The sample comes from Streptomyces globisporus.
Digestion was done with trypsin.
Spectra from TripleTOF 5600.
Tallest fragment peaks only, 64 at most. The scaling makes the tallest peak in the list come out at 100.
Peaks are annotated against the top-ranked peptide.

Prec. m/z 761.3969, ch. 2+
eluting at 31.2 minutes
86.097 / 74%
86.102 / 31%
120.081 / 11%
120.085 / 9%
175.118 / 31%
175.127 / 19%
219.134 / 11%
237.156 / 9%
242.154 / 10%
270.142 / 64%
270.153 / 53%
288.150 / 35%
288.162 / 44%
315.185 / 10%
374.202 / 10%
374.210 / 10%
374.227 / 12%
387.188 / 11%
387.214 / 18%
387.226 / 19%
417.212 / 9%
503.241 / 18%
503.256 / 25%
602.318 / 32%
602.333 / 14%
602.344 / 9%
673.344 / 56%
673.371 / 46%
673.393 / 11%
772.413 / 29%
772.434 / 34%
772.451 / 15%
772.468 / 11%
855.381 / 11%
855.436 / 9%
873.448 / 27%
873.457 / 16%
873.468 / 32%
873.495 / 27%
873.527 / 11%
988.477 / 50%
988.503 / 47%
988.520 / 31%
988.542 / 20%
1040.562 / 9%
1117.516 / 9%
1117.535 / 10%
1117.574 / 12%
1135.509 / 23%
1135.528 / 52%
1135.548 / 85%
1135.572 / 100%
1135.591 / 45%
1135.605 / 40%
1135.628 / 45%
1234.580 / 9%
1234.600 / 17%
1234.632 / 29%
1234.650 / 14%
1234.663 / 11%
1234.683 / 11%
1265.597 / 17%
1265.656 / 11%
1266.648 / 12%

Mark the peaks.
175.118: y1+, 374.210: y3+, 503.256: y4+, 602.333: y5+, 673.371: y6+, 772.434: y7+, 873.468: y8+, 988.503: y9+, 1135.572: y10+, 1234.650: y11+, 288.150: b3+, 387.226: b4+, 1117.574: y10-H2O+, 270.142: b3-H2O+, 387.188: internal DTVA, 86.097: immonium L/I, 120.081: immonium F

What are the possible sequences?
SSIVFDTVAVEAQR
Certainty: near certain, 99%

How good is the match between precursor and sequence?
By calculation the m/z is 761.3990, which means an error of -2.8 ppm.

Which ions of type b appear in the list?
b3 and b4.